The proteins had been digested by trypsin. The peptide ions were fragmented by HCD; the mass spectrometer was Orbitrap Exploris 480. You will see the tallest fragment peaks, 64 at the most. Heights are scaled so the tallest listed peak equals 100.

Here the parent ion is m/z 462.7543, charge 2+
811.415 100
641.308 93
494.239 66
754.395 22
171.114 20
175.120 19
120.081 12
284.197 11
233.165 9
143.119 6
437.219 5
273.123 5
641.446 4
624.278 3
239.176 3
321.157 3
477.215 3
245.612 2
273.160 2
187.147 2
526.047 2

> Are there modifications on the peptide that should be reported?
Modifications to report: none.

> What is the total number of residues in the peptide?
Peptide length = 8 residues.

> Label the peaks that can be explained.
175.120 (y1+), 437.219 (y3+), 494.239 (y4+), 641.308 (y5+), 321.157 (y5++), 754.395 (y6+), 811.415 (y7+), 171.114 (b2+), 284.197 (b3+), 273.123 (y2-NH3+), 477.215 (y4-NH3+), 624.278 (y5-NH3+), 143.119 (a2+), 120.081 (imm. F)

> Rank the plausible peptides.
IGLFGFDR (high, 99%)